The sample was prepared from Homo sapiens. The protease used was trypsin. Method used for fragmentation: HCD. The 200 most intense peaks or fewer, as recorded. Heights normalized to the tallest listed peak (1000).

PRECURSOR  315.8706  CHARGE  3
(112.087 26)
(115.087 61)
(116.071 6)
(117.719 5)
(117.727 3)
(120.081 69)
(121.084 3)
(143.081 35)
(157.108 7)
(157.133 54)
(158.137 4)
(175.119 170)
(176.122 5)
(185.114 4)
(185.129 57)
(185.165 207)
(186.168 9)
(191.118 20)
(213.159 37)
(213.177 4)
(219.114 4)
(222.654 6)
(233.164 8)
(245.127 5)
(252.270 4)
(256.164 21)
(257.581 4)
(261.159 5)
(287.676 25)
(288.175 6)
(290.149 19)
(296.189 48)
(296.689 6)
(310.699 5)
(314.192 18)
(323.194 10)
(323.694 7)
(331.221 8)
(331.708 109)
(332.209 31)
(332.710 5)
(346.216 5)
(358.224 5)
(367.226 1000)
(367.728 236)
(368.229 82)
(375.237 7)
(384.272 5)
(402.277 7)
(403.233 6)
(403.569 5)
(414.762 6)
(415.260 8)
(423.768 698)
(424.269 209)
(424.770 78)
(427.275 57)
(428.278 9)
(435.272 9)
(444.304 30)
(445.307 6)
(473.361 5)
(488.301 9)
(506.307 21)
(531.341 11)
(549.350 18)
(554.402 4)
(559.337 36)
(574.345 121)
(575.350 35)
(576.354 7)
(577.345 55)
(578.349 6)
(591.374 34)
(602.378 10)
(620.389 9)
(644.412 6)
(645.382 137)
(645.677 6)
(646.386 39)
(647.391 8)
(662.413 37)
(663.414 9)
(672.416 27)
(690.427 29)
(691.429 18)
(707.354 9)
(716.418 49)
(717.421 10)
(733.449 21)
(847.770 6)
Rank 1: VLAAFLRR
ID confidence: 99%
PTMs: none
Share of listed intensity explained: 91%
Backbone bonds with an ion: 7 of 7
Source protein: Bcl-2-like protein 12 (BCL2L12, Q9HB09)
Measured neutral mass: 944.590 Da
Order not shown by the fragments: none
Annotated peaks:
112.087 imm R-NH3
115.087 internal AA-CO
120.081 imm F
121.084 imm F+i
143.081 internal AA
157.108 y1-H2O
157.133 internal LA-CO
158.137 internal LA-CO+i
175.119 y1
176.122 y1+i
185.129 internal LA
185.165 a2
186.168 a2+i
191.118 internal AF-CO
213.159 b2
219.114 internal AF
222.654 y3^2
233.164 internal FL-CO
256.164 internal LAA
261.159 internal FL
287.676 y4-NH3^2
288.175 y4-NH3^2+i
290.149 internal AAF
296.189 y4^2
296.689 y4^2+i
314.192 y2-NH3
323.194 y5-NH3^2
323.694 y5-NH3^2+i
331.221 y2
331.708 y5^2
332.209 y5^2+i
332.710 y5^2+2i
367.226 y6^2
367.728 y6^2+i
368.229 y6^2+2i
403.233 internal LAAF
423.768 y7^2
424.269 y7^2+i
424.770 y7^2+2i
427.275 y3-NH3
428.278 y3-NH3+i
444.304 y3
445.307 y3+i
574.345 y4-NH3
575.350 y4-NH3+i
576.354 y4-NH3+2i
591.374 y4
645.382 y5-NH3
646.386 y5-NH3+i
647.391 y5-NH3+2i
662.413 y5
663.414 y5+i
716.418 y6-NH3
717.421 y6-NH3+i
733.449 y6